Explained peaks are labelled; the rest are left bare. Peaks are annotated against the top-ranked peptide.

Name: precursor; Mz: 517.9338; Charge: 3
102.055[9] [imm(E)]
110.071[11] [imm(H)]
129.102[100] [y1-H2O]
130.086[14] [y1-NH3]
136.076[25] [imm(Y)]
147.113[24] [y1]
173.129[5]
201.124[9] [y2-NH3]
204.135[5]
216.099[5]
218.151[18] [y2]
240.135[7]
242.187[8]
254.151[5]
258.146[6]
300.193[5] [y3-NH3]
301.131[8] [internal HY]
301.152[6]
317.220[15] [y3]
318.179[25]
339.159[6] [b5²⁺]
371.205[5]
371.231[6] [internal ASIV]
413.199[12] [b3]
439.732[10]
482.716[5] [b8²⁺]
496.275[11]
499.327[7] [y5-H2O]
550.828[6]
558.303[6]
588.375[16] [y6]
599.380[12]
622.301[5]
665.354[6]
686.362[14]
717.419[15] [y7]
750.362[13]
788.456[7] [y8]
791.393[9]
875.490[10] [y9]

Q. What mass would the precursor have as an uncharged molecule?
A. 1550.780 Da, obtained as 3 × (m/z − 1.00728).

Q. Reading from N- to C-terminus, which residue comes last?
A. Lysine, symbol K.

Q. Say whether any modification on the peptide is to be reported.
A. Yes, list oxidation on M2.

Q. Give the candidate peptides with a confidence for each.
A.
* KM(+15.99)HYTSAEASIVAK (confidence 99%)

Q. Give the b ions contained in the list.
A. b3, b5 and b8.

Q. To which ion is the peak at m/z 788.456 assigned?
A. The signal at m/z 788.456 is annotated y8: the last 8 residues (AEASIVAK), charge 1+.

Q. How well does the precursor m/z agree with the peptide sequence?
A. The calculated m/z is 517.9327, so the error is +2.1 ppm.